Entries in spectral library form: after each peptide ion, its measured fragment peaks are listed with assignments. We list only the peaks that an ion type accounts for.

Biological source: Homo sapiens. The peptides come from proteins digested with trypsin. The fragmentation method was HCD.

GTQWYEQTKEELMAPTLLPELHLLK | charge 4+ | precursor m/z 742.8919
129.102: 341 <y1-H2O+>
136.075: 187 <immonium Y>
141.066: 224 <b2-H2O+>
187.144: 176 <y3++>
215.139: 82 <internal-TL>
269.124: 156 <b3-H2O+>
294.181: 85 <internal-PTL-H2O>
312.192: 95 <internal-PTL>
373.280: 33 <y3+>
425.263: 289 <y7++>
473.214: 41 <b4+>
477.245: 71 <internal-PELH>
481.805: 41 <y8++>
510.340: 75 <y4+>
590.329: 174 <internal-PELHL>
623.423: 73 <y5+>
637.397: 83 <y11++>
703.413: 162 <internal-PELHLL>
752.465: 52 <y6+>
849.519: 999 <y7+>
962.603: 167 <y8+>
1075.689: 88 <y9+>
1176.734: 70 <y10+>
1273.789: 177 <y11+>
1380.597: 28 <b11+>
1493.695: 22 <b12+>
1695.767: 34 <b14+>
Estimated confidence: 99%

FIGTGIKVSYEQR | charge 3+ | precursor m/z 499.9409
120.081: 999 <immonium F>
136.076: 395 <immonium Y>
175.119: 257 <y1+>
233.164: 504 <a2+>
261.159: 55 <b2+>
303.177: 101 <y2+>
329.182: 40 <internal-IGTG>
432.219: 54 <y3+>
455.243: 93 <y7++>
595.282: 52 <y4+>
619.330: 366 <y11++>
675.873: 79 <y12++>
682.312: 301 <y5+>
781.382: 331 <y6+>
892.445: 17 <y7-NH3+>
909.478: 239 <y7+>
1022.564: 10 <y8+>
1079.590: 33 <y9+>
Estimated confidence: 99%

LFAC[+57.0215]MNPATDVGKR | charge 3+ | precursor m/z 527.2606
120.081: 999 <immonium F>
175.119: 416 <y1+>
233.165: 408 <a2+>
261.159: 146 <b2+>
360.235: 75 <y3+>
379.146: 57 <internal-FAC[+57.0215]>
406.121: 75 <internal-C[+57.0215]MN>
422.237: 146 <y8++>
459.303: 164 <y4+>
574.331: 71 <y5+>
675.378: 222 <y6+>
746.413: 104 <y7+>
843.468: 572 <y8+>
957.511: 187 <y9+>
1088.551: 124 <y10+>
1220.548: 11 <b11+>
1248.583: 11 <y11+>
Estimated confidence: 99%